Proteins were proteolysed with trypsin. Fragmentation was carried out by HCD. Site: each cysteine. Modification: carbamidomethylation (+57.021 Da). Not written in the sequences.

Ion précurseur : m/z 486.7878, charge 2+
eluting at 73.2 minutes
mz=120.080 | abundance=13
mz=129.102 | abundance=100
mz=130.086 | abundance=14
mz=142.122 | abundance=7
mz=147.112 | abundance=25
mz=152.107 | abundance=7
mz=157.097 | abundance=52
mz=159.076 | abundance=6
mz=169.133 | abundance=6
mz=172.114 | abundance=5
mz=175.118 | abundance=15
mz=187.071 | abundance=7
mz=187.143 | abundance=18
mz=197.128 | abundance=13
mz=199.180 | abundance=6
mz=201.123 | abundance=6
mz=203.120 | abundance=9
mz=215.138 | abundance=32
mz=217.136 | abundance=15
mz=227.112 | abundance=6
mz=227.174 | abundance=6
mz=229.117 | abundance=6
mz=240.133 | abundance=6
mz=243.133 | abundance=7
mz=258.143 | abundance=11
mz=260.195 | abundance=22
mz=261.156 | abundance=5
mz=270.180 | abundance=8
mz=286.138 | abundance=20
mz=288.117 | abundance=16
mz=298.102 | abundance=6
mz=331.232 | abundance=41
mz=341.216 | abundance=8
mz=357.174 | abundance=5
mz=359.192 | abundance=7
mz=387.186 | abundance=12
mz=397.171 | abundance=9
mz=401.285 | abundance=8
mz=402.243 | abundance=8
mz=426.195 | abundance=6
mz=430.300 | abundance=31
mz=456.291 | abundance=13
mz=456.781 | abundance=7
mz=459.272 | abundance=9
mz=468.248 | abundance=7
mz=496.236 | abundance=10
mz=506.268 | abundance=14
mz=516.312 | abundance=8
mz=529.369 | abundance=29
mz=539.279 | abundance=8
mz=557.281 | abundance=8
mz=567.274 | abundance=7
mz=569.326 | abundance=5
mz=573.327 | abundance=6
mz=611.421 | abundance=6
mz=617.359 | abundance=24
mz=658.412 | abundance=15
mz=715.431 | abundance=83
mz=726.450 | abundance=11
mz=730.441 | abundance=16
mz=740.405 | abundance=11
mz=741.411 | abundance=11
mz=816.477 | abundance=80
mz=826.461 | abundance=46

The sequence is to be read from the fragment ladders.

In neutral form, the 2+ precursor at m/z 486.7878 has a mass of 971.561 Da.

Series: y; read from: C-terminus; start: water plus a proton (19.018):
y1 147.112: +128.094 = K
y2 260.195: +113.083 = L/I
y3 331.232: +71.037 = A
y4 430.300: +99.068 = V
y5 529.369: +99.069 = V
y6 658.412: +129.043 = E
y7 715.431: +57.019 = G
y8 816.477: +101.046 = T
Difference between MH+ and the last y ion: 156.09 = a gap (could be R, or G + V, in either order)

Stepping through the b ions from the N-terminus, beginning from a proton (1.007):
b ion 157.097: +156.090 = a gap (could be R, or G + V, in either order)
b ion 258.143: +101.046 = T
b ion 826.461: +568.318 = a stretch that the mass alone does not identify
Gap between the last b ion and the whole peptide (MH+, less water): 128.10 = K

Partial sequence: [156.090]TGEVVALK. Read L as L or I.

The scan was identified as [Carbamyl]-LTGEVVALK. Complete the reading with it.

[Carbamyl]-L accounts for the 156.090 gap (calc. 156.090).
Calculated mass 971.565 Da; observed 971.561 Da.

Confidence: 99%
Annotation: 129.102: a1; 130.086: y1-NH3; 147.112: y1; 157.097: b1; 159.076: internal-TG; 187.071: internal-GE; 201.123: internal-EV-CO; 229.117: internal-EV; 240.133: b2-H2O; 258.143: b2; 260.195: y2; 270.180: internal-VVA; 286.138: internal-GEV; 288.117: internal-TGE; 331.232: y3; 387.186: internal-TGEV; 426.195: b4-H2O; 430.300: y4; 529.369: y5; 658.412: y6; 715.431: y7; 816.477: y8; 826.461: b8